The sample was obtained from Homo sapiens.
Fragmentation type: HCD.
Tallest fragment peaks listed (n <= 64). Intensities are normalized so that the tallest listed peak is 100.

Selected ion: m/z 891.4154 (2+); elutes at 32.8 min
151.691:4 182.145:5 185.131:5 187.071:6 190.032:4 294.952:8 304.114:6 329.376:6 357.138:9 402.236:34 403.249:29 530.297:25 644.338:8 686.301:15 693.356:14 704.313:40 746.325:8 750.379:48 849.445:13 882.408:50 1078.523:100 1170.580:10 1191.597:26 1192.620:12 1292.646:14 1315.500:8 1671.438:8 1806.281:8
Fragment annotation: y4 402.236 | y5 +Q 530.297 | y6 +Y 693.356 | y7 +G 750.379 | y8 +V 849.445 | y10 +NN[Deamidated] 1078.523 | y11 +L 1191.597 | y12 +T 1292.646 | b2 +GE 187.071 | b7 704.313 | b4-H2O 357.138 | b7-H2O 686.301 | p-H2O^2 882.408 | internal TSD 304.114
Ranking:
* GETSDTLNN[Deamidated]VGYQGPTK - 0.65
* GETSDTLN[Deamidated]NVGYQGPTK - 0.35